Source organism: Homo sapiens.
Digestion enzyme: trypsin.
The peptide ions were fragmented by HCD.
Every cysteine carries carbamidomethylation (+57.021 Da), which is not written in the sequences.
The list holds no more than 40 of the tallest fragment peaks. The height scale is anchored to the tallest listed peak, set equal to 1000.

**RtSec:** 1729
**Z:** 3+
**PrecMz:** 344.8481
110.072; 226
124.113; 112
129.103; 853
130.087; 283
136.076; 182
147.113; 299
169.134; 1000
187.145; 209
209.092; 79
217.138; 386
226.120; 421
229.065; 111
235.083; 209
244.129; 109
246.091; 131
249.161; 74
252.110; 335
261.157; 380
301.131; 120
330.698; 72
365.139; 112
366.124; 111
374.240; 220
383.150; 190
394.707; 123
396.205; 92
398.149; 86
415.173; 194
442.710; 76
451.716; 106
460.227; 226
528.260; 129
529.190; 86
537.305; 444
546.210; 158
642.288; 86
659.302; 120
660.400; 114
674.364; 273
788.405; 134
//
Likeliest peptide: LMNHYINK (prob. 0.99)
Elemental formula: C46H73N13O12S
Theoretical neutral mass: 1031.5222 Da
Precursor error: +0.2 ppm
Bond coverage: 7 of 7
Protein: Protein Z-dependent protease inhibitor (SERPINA10, Q9UK55)
Taxon: Homo sapiens
Residues the ladder does not order: none
Interpreted peaks: 110.072: H immonium | 129.103: y1-H2O | 130.087: y1-NH3 | 136.076: Y immonium | 147.113: y1 | 217.138: a2 | 244.129: y2-NH3 | 246.091: MN internal | 252.110: NH internal | 261.157: y2 | 301.131: HY internal | 374.240: y3 | 383.150: MNH internal | 394.707: y6^2+ | 415.173: NHY internal | 451.716: y7-NH3^2+ | 460.227: y7^2+ | 528.260: NHYI internal | 537.305: y4 | 659.302: b5 | 674.364: y5 | 788.405: y6